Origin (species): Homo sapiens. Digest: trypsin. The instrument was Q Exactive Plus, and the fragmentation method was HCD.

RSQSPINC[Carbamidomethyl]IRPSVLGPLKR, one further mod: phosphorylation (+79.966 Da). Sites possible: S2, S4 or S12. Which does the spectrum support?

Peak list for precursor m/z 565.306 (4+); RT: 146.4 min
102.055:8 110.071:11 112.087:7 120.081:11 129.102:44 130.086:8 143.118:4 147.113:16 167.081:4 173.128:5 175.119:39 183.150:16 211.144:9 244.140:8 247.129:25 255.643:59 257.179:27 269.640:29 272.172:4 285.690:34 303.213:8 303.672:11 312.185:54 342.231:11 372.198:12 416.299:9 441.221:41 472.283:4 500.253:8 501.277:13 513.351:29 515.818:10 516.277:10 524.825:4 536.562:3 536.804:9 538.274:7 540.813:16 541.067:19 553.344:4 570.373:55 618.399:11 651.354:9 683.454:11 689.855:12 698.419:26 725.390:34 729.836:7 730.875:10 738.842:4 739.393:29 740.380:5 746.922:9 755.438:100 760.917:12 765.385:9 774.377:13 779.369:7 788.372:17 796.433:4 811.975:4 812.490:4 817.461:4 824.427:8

Take b2+ at 244.140 and b3+ at 372.198: this evidence fits S4 and not S2. It is S4, and not S12, that fits y11++ at 618.399, y12++ at 698.419 and y13++ at 755.438. The modification is assigned to S4: RSQS[Phospho]PINC[Carbamidomethyl]IRPSVLGPLKR.

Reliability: 99%
Peak annotations: y1+ = 175.119, y2+ = 303.213, y3+ = 416.299, y4+ = 513.351, y4++ = 257.179, y5+ = 570.373, y5++ = 285.690, y6+ = 683.454, y6++ = 342.231, y11++ = 618.399, y12++ = 698.419, y13++ = 755.438, y14++ = 811.975, b2+ = 244.140, b3+ = 372.198, b12++ = 738.842, b13++ = 788.372, y5-NH3+ = 553.344, y13-NH3++ = 746.922, b4-H3PO4+ = 441.221, b5-H3PO4+ = 538.274, b5-H3PO4++ = 269.640, b6-H3PO4+ = 651.354, b12-H3PO4++ = 689.855, b12-H2O++ = 729.836, b13-H3PO4++ = 739.393, b13-H2O++ = 779.369, prec-H3PO4++++ = 540.813, internal PI-CO = 183.150, internal PI = 211.144, imm(R-NH3) = 112.087, prec-H3PO4++++ M+1 = 541.067